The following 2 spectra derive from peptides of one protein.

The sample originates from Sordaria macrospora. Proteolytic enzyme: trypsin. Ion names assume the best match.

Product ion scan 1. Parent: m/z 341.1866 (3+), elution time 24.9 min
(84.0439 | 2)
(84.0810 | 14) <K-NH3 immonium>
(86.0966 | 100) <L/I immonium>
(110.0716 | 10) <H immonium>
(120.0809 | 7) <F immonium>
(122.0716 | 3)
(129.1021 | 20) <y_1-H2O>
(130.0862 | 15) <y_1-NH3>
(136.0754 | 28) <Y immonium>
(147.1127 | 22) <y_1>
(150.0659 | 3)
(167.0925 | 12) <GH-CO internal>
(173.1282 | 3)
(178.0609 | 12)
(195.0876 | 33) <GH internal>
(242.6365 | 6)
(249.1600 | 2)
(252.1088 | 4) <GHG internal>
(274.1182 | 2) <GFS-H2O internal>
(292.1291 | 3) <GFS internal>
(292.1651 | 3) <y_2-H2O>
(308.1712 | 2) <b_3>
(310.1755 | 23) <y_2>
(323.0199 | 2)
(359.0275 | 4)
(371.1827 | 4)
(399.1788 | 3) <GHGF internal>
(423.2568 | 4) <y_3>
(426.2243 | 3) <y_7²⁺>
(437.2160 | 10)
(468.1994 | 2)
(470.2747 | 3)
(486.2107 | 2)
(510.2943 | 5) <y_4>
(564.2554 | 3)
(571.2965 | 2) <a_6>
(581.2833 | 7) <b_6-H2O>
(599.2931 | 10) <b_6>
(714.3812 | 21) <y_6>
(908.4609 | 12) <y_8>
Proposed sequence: IGHGFSLYK, 0.99

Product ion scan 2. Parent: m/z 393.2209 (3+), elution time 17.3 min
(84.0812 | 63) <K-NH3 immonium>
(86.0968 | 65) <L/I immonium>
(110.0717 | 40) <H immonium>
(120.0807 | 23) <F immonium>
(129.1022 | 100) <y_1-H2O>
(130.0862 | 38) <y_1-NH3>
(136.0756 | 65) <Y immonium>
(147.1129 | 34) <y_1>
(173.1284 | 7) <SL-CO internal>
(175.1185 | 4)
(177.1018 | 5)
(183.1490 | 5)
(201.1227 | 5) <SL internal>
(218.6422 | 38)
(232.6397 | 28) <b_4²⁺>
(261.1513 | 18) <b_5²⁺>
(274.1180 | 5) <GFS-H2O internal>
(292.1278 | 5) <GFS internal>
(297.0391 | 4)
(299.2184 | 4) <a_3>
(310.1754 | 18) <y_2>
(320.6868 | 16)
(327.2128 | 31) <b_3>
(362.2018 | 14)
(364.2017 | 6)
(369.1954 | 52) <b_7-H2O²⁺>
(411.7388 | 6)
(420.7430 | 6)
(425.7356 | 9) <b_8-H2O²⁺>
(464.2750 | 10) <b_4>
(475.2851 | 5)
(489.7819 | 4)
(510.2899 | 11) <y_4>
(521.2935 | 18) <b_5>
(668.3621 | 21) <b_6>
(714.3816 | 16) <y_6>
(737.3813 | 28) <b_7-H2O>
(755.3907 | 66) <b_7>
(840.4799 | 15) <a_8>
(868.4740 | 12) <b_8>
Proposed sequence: RIGHGFSLYK, 0.99

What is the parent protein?
adenosine deaminase (SMACR_07514, A0A8S9A2S0).

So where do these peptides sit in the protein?
RIGHGFSLYK (439-448), IGHGFSLYK (440-448).

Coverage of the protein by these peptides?
Together they cover 10 out of 597 residues (2%).